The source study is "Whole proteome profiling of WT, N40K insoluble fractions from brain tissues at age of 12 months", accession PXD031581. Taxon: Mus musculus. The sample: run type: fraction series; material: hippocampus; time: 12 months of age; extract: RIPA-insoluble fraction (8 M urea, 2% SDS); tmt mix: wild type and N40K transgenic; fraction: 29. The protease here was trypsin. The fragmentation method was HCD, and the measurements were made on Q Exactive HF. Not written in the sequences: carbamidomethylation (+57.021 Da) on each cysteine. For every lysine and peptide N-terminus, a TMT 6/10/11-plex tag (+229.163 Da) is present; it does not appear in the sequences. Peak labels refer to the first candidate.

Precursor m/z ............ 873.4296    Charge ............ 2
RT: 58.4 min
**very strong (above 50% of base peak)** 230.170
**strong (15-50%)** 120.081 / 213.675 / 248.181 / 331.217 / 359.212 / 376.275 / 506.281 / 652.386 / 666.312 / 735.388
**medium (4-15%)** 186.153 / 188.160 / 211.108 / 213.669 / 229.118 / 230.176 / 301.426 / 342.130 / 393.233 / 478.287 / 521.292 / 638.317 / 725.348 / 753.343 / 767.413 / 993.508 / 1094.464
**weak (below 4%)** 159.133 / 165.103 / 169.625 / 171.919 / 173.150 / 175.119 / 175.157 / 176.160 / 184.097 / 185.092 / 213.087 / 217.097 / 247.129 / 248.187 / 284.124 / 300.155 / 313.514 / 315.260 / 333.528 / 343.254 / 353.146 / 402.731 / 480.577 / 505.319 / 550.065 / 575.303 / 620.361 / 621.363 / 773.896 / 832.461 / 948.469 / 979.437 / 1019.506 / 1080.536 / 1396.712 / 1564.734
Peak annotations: 376.275 y1 +K, 505.319 y2 +E, 652.386 y3 +F, 767.413 y4 +D, 993.508 y6 +PE, 1080.536 y7 +S, 359.212 b1 +E, 506.281 b2 +F, 666.312 b3 +C, 753.343 b4 +S, 979.437 b6 +PE, 1094.464 b7 +D, 331.217 a1, 478.287 a2, 638.317 a3, 725.348 a4, 185.092 SP internal, 342.130 PED internal, 120.081 imm(F), 230.170 whole tag
Candidate: EFCSPEDFEK
Conf.: very strong
Modifications: only the fixed ones; Calculated mass: 1744.8384 Da; Intensity explained: 62%; Source protein: Chromobox protein homolog 6 (Cbx6, Q9DBY5); Position in protein: 386-395; Taxon: Mus musculus; Precursor neutral mass: 1744.845 Da; Order taken from the database: P5-E6